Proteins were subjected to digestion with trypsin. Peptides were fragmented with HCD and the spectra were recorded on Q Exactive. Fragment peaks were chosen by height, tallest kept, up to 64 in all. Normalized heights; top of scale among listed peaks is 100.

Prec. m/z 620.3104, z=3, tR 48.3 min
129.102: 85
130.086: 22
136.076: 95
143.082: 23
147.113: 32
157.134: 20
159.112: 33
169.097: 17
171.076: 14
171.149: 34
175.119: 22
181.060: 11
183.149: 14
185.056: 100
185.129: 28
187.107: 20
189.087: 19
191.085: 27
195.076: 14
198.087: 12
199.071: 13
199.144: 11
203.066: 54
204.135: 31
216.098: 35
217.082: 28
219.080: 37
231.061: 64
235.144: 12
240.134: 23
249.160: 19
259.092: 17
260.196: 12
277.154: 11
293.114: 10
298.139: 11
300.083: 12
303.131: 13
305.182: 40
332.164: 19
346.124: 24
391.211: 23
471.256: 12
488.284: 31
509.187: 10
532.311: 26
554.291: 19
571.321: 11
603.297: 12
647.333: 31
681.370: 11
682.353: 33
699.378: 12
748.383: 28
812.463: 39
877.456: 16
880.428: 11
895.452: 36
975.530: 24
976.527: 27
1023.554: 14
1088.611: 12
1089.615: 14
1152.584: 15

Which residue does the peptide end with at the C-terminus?
K (lysine).

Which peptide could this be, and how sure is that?
VSEEYVEKFTN[+0.9840]GAVTGK
Confidence in the match: high, 90%

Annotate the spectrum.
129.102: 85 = y1-H2O
130.086: 22 = y1-NH3
136.076: 95 = immonium Y
143.082: 23 = unassigned
147.113: 32 = y1
157.134: 20 = unassigned
159.112: 33 = a2
169.097: 17 = b2-H2O
171.076: 14 = unassigned
171.149: 34 = unassigned
175.119: 22 = unassigned
181.060: 11 = unassigned
183.149: 14 = unassigned
185.056: 100 = unassigned
185.129: 28 = unassigned
187.107: 20 = b2
189.087: 19 = unassigned
191.085: 27 = unassigned
195.076: 14 = unassigned
198.087: 12 = unassigned
199.071: 13 = unassigned
199.144: 11 = unassigned
203.066: 54 = unassigned
204.135: 31 = y2
216.098: 35 = unassigned
217.082: 28 = unassigned
219.080: 37 = unassigned
231.061: 64 = unassigned
235.144: 12 = unassigned
240.134: 23 = unassigned
249.160: 19 = unassigned
259.092: 17 = unassigned
260.196: 12 = unassigned
277.154: 11 = unassigned
293.114: 10 = unassigned
298.139: 11 = b3-H2O
300.083: 12 = unassigned
303.131: 13 = unassigned
305.182: 40 = y3
332.164: 19 = unassigned
346.124: 24 = SEE internal
391.211: 23 = unassigned
471.256: 12 = unassigned
488.284: 31 = unassigned
509.187: 10 = SEEY internal
532.311: 26 = y6
554.291: 19 = unassigned
571.321: 11 = unassigned
603.297: 12 = unassigned
647.333: 31 = y7
681.370: 11 = unassigned
682.353: 33 = unassigned
699.378: 12 = unassigned
748.383: 28 = y8
812.463: 39 = unassigned
877.456: 16 = y9-H2O
880.428: 11 = y16++
895.452: 36 = y9
975.530: 24 = unassigned
976.527: 27 = unassigned
1023.554: 14 = y10
1088.611: 12 = unassigned
1089.615: 14 = unassigned
1152.584: 15 = y11

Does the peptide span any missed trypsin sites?
The number of missed sites is 1: after K8.

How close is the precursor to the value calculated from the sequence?
Since the calculated m/z is 620.3072, the error works out to +5.2 ppm.

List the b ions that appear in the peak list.
b2.